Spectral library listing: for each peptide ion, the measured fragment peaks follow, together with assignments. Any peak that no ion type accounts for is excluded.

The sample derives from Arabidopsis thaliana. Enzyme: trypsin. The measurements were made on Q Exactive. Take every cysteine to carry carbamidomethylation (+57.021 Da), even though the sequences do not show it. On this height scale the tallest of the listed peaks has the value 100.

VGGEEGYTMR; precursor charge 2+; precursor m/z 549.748
999.418 100 "y9" | 129.102 80 "a2" | 175.119 71 "y1" | 627.289 68 "y5" | 756.332 58 "y6" | 157.097 39 "b2" | 136.075 37 "imm(Y)" | 104.053 35 "imm(M)" | 102.055 33 "imm(E)" | 942.393 28 "y8"
84.045 22 "imm(E-H2O)" | 187.071 21 "int GE" | 407.206 19 "y3" | 244.093 17 "int GGE" | 214.118 14 "b3" | 159.076 12 "int GE-CO" | 570.273 12 "y4" | 115.050 8 "int GG" | 112.087 7 "imm(R-NH3)" | 158.092 3 "y1-NH3"
289.132 3 "y2-NH3"
Posterior probability: 0.99

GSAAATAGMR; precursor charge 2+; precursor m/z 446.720
198.087 100 "b3-H2O" | 606.302 81 "y6" | 535.265 66 "y5" | 175.119 49 "y1" | 677.339 44 "y7" | 216.098 38 "b3" | 434.217 29 "y4" | 115.087 26 "int AA-CO" | 143.082 25 "int AA" | 145.061 20 "b2"
363.179 15 "y3" | 748.379 15 "y8" | 117.066 15 "a2" | 158.092 12 "y1-NH3" | 269.124 9 "b4-H2O" | 127.050 9 "b2-H2O" | 112.087 9 "imm(R-NH3)" | 287.136 6 "b4" | 346.152 6 "y3-NH3" | 588.292 5 "y6-H2O"
74.061 5 "imm(T)" | 159.077 5 "int SA" | 230.112 2 "int SAA" | 259.140 2 "a4" | 330.169 2 "y7-H2O^2"
Posterior probability: 0.99